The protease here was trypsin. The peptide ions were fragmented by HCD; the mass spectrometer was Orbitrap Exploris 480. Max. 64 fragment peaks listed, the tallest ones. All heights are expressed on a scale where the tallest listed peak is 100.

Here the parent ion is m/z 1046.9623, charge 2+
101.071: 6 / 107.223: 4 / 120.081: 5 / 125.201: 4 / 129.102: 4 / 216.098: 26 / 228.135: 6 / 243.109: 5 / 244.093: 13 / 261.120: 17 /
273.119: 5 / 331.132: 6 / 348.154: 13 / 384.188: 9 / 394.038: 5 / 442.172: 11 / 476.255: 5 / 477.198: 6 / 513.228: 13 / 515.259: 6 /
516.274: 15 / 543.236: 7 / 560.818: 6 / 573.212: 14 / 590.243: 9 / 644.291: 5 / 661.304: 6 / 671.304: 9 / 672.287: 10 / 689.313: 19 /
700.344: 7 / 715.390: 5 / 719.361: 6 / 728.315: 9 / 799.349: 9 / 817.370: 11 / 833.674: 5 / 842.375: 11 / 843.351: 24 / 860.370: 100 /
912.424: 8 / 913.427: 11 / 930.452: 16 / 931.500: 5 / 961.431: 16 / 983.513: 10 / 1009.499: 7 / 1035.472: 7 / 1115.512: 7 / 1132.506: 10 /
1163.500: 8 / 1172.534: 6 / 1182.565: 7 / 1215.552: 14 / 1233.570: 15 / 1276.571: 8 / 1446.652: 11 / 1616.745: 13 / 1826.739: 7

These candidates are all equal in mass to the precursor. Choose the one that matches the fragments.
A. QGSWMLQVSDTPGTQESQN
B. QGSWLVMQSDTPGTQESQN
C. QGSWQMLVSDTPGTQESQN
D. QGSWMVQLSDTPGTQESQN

D, namely QGSWMVQLSDTPGTQESQN.

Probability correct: 99%
Peak identities: {"261.120": "y2", "348.154": "y3", "477.198": "y4", "860.370": "y8", "961.431": "y9", "1163.500": "y11", "1276.571": "y12", "273.119": "b3", "590.243": "b5", "689.313": "b6", "817.370": "b7", "930.452": "b8", "1132.506": "b10", "1233.570": "b11", "1616.745": "b15", "243.109": "y2-18", "244.093": "y2-17", "331.132": "y3-17", "842.375": "y8-18", "843.351": "y8-17", "442.172": "b4-17", "573.212": "b5-17", "671.304": "b6-18", "672.287": "b6-17", "799.349": "b7-18", "912.424": "b8-18", "913.427": "b8-17", "1215.552": "b11-18", "101.071": "a1", "216.098": "SQ internal", "228.135": "VQ internal", "384.188": "PGTQ internal"}